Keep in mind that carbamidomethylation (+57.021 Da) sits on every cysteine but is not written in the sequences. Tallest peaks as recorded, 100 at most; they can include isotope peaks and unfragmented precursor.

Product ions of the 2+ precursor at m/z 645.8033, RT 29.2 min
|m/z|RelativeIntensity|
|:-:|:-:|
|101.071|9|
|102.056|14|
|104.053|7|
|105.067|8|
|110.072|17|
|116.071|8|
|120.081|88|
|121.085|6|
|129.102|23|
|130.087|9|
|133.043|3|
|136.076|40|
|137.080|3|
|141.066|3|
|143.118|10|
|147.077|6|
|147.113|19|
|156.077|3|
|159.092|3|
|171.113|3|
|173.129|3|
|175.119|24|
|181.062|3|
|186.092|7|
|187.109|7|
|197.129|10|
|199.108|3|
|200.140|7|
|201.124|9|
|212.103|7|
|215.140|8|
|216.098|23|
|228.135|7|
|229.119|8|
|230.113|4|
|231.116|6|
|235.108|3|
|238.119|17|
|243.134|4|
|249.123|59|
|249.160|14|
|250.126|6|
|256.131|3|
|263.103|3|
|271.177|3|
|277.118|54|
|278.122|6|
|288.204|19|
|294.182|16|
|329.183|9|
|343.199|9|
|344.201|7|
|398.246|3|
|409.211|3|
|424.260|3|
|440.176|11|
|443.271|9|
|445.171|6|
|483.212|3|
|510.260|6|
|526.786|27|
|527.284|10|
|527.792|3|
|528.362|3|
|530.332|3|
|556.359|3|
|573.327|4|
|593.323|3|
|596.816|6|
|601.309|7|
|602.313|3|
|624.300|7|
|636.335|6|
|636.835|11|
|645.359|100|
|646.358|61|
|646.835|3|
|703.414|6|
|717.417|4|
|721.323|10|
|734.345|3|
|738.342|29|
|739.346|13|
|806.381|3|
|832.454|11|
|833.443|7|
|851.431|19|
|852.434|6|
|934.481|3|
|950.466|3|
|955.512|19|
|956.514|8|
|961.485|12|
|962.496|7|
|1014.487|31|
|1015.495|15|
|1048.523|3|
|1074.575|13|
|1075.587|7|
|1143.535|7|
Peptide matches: {"FEYINNTDFK": 0.99}
Mods: none | Calculated monoisotopic mass: 1289.5928 Da | Error: -0.6 ppm | Protein: Casein kinase II subunit alpha' (CSNK2A2, P19784) | Protein positions: 114-123 | Stretches of unproven order: none
Annotated peaks: 147.113 y1 +K; 294.182 y2 +F; 409.211 y3 +D; 510.260 y4 +T; 624.300 y5 +N; 738.342 y6 +N; 851.431 y7 +I; 1014.487 y8 +Y; 1143.535 y9 +E; 277.118 b2 +FE; 440.176 b3 +Y; 129.102 y1-H2O; 130.087 y1-NH3; 721.323 y6-NH3; 249.123 a2; 200.140 int(IN-CO); 216.098 int(NT); 228.135 int(IN); 235.108 int(DF-CO); 263.103 int(DF); 445.171 int(NNTD); 102.056 E immonium; 120.081 F immonium; 136.076 Y immonium; 121.085 F immonium iso1; 137.080 Y immonium iso1; 250.126 a2 iso1; 278.122 b2 iso1; 739.346 y6 iso1; 852.434 y7 iso1; 1015.495 y8 iso1

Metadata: organism=Homo sapiens. Conditions of this sample: run type: fraction series; strain: Hep3B; material: cells; health: hepatocellular carcinoma; method: Q Exactive, data-dependent LC-MS/MS; fraction: fraction 2. Note that fragmentation was by HCD.